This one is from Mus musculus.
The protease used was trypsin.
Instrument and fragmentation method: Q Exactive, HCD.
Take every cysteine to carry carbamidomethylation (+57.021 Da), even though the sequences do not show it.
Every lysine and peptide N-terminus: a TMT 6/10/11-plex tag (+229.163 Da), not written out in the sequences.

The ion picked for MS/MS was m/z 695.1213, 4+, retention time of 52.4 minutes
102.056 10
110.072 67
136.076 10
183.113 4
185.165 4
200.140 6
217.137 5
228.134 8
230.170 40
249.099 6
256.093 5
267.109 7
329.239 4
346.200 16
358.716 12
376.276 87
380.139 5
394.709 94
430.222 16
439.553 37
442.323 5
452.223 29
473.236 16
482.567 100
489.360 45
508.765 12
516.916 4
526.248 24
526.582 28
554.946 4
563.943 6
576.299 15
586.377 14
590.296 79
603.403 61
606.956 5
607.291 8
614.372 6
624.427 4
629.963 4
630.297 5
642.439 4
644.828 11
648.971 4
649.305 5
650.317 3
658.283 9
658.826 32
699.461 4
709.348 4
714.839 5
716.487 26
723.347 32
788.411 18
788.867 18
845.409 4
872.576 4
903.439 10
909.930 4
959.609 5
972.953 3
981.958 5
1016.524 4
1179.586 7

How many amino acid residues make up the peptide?
Peptide length = 20 residues.

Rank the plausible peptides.
1) TREGN[Deamidated]DLYHEMIESGVINLK 98%

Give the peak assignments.
102.056 [imm E], 110.072 [imm H], 136.076 [imm Y], 200.140 [internal IN-28], 228.134 [internal IN], 230.170 [whole tag], 249.099 [internal HE-18], 267.109 [internal HE], 376.276 [y1], 394.709 [b5^2], 439.553 [b9^3], 452.223 [b6^2], 482.567 [b10^3], 489.360 [y2], 508.765 [b7^2], 526.248 [b11^3], 526.582 [b11^3 M+1], 563.943 [b12^3], 586.377 [y3-17], 590.296 [b8^2], 603.403 [y3], 606.956 [b13^3], 607.291 [b13^3 M+1], 650.317 [b9-17^2], 658.826 [b9^2], 699.461 [y4-17], 714.839 [b10-17^2], 716.487 [y4], 723.347 [b10^2], 788.411 [b5], 788.867 [b11^2], 845.409 [b12^2], 872.576 [y6], 903.439 [b6], 909.930 [b13^2], 959.609 [y7], 972.953 [b15-18^2], 981.958 [b15^2], 1016.524 [b7], 1179.586 [b8]